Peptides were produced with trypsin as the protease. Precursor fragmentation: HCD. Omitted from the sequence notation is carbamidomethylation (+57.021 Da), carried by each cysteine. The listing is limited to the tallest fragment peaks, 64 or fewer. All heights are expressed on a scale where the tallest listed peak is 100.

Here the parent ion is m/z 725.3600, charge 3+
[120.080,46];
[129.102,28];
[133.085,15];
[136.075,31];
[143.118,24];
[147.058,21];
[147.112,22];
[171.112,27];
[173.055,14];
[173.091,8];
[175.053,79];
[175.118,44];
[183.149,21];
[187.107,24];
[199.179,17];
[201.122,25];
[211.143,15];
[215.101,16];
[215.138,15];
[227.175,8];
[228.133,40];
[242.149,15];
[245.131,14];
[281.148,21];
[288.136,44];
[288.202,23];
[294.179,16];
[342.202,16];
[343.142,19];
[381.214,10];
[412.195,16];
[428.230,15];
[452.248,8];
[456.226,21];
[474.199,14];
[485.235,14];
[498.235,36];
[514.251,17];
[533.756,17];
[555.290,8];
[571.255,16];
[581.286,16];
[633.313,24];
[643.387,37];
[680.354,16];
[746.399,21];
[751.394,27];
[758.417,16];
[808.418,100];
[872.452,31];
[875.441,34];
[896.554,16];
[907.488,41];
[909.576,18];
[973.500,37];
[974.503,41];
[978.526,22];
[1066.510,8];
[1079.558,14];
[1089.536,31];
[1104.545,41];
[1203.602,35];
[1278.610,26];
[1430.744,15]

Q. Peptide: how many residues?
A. The peptide has 20 residues.

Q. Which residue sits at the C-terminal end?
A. It is arginine (R).

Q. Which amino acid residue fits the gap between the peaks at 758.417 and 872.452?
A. The step is 114.035; asparagine (N) has residue mass 114.043 and matches it.

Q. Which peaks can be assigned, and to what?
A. 147.058 [a1], 175.053 [b1], 175.118 [y1], 228.133 [internal GGI], 288.136 [b2], 288.202 [y2], 342.202 [internal LLD], 343.142 [internal PMGG], 456.226 [internal PMGGI], 498.235 [b4-H2O], 555.290 [internal PMGGIV], 643.387 [y6], 758.417 [y7], 872.452 [y8], 973.500 [y9], 974.503 [y9 isotope], 1104.545 [y10], 1203.602 [y11], 1430.744 [y14]

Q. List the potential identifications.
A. [+43.0058]-MLLDPMGGIVMTNDGNAILR
Chance of being right: 0.99
Alternative assignments: none close